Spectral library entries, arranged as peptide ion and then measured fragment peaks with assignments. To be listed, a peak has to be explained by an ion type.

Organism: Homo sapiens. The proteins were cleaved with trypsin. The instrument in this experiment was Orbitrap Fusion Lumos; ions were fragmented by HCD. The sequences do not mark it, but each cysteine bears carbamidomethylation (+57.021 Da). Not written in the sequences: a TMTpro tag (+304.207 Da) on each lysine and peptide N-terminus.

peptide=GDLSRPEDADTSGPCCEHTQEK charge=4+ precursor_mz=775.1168
110.071 335 immonium H
417.244 193 b5 2+
451.320 375 y1
477.263 278 b2
580.363 356 y2
587.805 364 b8 2+
680.836 454 b10 2+
708.422 481 y3
763.667 241 b18 3+
770.614 282 parent-H2O 4+
770.864 999 parent-NH3 4+
771.115 840 parent-NH3 4+ iso1
803.388 705 b13 2+
809.469 624 y4
931.929 175 b15 2+
1076.465 358 b17 2+
Reliability: 0.99

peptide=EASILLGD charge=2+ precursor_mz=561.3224
143.118 22 internal LG-CO
171.113 44 internal LG
173.056 14 y2-H2O
191.066 64 y2
199.180 59 internal IL-CO
227.175 20 internal IL
304.150 55 y3
305.214 10 cleaved tag
434.258 69 b1
505.295 74 b2
564.332 22 a3
574.316 208 b3-H2O
592.327 545 b3
677.416 146 a4
687.400 196 b4-H2O
705.410 999 b4
790.499 39 a5
818.494 523 b5
Reliability: 0.99

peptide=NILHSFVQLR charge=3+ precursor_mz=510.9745
110.071 995 immonium H
158.092 71 y1-NH3
175.119 214 y1
225.098 92 internal HS
391.746 64 b4 2+
416.261 62 y3
419.257 999 b1
504.346 286 a2
515.329 116 y4
532.341 871 b2
617.430 69 a3
645.425 526 b3
662.398 227 y5
749.429 606 y6
886.488 270 y7
Reliability: 0.99

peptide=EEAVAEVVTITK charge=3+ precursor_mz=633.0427
201.087 184 internal EA
201.123 52 internal VT
305.214 105 cleaved tag
451.320 726 y1
552.368 999 y2
563.300 62 b2
665.452 229 y3
733.406 634 b4
766.499 334 y4
804.442 373 b5
865.567 99 y5
933.484 996 b6
1032.553 226 b7
1214.658 86 b9-H2O
Reliability: 0.99